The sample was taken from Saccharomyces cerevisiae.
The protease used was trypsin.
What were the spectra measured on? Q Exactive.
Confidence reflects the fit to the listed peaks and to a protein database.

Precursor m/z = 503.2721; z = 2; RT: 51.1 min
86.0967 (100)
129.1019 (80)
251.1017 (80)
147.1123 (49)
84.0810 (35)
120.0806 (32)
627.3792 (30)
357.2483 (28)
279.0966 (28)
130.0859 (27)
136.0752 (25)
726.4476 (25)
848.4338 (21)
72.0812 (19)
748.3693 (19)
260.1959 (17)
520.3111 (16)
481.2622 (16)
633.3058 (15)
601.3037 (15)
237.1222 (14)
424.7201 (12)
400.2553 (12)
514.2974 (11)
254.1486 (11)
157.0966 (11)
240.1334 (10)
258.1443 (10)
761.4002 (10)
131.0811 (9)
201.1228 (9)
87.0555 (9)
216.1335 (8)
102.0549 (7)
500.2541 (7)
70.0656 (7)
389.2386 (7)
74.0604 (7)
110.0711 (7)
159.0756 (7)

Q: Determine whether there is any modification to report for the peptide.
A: Nope.

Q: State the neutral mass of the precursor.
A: 1004.530 Da, obtained as 2 × (m/z − 1.00728).

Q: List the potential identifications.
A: GTNNVYPIK - 99%

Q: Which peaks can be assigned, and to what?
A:
| m/z | ion |
|---|---|
| 70.0656 | imm. P |
| 72.0812 | imm. V |
| 74.0604 | imm. T |
| 84.0810 | imm. K-NH3 |
| 86.0967 | imm. L/I |
| 87.0555 | imm. N |
| 129.1019 | y1-H2O |
| 130.0859 | y1-NH3 |
| 131.0811 | a2 |
| 136.0752 | imm. Y |
| 147.1123 | y1 |
| 159.0756 | b2 |
| 260.1959 | y2 |
| 357.2483 | y3 |
| 520.3111 | y4 |

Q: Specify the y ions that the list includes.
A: y1, y2, y3 and y4.